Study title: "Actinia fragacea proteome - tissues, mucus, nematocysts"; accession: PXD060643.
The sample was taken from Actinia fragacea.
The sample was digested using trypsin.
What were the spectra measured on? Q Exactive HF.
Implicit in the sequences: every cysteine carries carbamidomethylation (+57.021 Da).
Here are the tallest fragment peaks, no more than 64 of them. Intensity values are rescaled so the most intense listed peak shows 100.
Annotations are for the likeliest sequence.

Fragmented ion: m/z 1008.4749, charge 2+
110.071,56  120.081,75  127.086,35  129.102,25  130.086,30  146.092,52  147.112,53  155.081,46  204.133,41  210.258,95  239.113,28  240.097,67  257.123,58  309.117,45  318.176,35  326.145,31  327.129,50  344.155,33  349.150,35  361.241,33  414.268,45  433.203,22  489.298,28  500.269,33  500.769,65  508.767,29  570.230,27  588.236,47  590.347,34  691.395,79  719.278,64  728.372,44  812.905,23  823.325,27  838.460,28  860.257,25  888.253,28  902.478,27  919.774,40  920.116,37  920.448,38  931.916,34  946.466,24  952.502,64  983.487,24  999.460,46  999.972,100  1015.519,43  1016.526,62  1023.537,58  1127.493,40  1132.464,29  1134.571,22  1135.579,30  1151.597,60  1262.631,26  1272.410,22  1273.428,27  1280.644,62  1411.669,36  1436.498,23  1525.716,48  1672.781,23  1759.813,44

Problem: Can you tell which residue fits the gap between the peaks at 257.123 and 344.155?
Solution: The separation is 87.032, consistent with serine (S) at residue mass 87.032.

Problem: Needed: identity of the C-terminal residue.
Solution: Lysine [K].

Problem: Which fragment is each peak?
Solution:
147.11,y1 +K
361.24,y3 +TL
489.30,y4 +Q
590.35,y5 +T
691.40,y6 +T
838.46,y7 +F
952.50,y8 +N
1023.54,y9 +A
1151.60,y10 +Q
1280.64,y11 +E
1411.67,y12 +M
1525.72,y13 +N
1672.78,y14 +F
1759.81,y15 +S
257.12,b2 +QQ
344.16,b3 +S
129.10,y1-H2O
130.09,y1-NH3
1134.57,y10-NH3
1262.63,y11-H2O
239.11,b2-H2O
240.10,b2-NH3
326.15,b3-H2O
327.13,b3-NH3
588.24,b5-NH3
719.28,b6-NH3
999.46,precursor-H2O 2+
999.97,precursor-NH3 2+
349.15,internal SFN
120.08,imm(F)
1135.58,y10-NH3 M+1

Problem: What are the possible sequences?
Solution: {"QQSFNMEQANFTTQTLK": "near certain, 99%"}

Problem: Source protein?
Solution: Charged multivesicular body protein 5 (LOC116302441, A0A6P8ILD7, Actinia tenebrosa), residues 84 to 100.